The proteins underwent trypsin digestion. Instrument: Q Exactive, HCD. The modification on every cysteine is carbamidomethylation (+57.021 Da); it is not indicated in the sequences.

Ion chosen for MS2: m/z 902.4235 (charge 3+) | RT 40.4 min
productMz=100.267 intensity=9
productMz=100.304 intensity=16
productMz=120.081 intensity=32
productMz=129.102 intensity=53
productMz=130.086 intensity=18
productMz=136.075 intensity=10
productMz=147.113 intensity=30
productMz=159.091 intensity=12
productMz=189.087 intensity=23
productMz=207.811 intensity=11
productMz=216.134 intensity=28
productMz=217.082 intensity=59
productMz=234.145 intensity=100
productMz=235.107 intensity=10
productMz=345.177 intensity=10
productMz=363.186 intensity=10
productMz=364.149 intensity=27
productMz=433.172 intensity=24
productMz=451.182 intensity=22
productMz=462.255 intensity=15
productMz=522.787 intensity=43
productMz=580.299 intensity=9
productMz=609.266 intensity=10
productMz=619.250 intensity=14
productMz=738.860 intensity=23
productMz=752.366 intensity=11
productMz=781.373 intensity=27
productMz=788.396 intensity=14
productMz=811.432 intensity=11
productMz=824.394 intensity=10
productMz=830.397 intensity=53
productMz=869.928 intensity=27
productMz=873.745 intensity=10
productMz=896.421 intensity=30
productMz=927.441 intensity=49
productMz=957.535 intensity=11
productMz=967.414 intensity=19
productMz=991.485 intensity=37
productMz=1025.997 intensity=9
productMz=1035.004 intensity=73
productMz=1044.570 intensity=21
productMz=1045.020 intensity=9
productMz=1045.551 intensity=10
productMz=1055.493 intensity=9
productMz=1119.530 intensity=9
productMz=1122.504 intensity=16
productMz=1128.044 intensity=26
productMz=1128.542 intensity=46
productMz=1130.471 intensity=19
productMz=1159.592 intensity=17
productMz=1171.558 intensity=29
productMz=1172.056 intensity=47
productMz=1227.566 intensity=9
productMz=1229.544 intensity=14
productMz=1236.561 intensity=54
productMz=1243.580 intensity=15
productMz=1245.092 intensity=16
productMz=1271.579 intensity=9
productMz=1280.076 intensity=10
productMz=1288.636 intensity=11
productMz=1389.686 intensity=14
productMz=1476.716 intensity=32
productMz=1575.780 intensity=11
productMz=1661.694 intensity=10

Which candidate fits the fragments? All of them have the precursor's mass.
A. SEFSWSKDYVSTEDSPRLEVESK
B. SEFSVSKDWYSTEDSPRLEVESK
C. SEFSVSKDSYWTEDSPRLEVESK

Option A. In terms of matched b and y ions, the counts are 32 for A, 26 for B and 26 for C.

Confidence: near certain, 99%
Peak labels:
  120.081 immonium F
  129.102 y1-H2O
  130.086 y1-NH3
  136.075 immonium Y
  147.113 y1
  159.091 immonium W
  189.087 a2
  216.134 y2-H2O
  217.082 b2
  234.145 y2
  235.107 FS internal
  345.177 y3-H2O
  363.186 y3
  364.149 b3
  433.172 b4-H2O
  451.182 b4
  462.255 y4
  522.787 y9²⁺
  580.299 y10²⁺
  619.250 b5-H2O
  738.860 y13²⁺
  781.373 y20³⁺
  788.396 y14²⁺
  830.397 y21³⁺
  869.928 y15²⁺
  896.421 prec-H2O³⁺
  927.441 y16²⁺
  957.535 y8
  967.414 b8
  991.485 y17²⁺
  1025.997 y18-H2O²⁺
  1035.004 y18²⁺
  1044.570 y9
  1119.530 y19-NH3²⁺
  1122.504 b19²⁺
  1128.044 y19²⁺
  1128.542 y19²⁺ 13C
  1130.471 b9
  1159.592 y10
  1171.558 y20²⁺
  1172.056 y20²⁺ 13C
  1227.566 b21-H2O²⁺
  1229.544 b10
  1236.561 b21²⁺
  1245.092 y21²⁺
  1280.076 b22²⁺
  1288.636 y11
  1389.686 y12
  1476.716 y13
  1575.780 y14
  1661.694 b14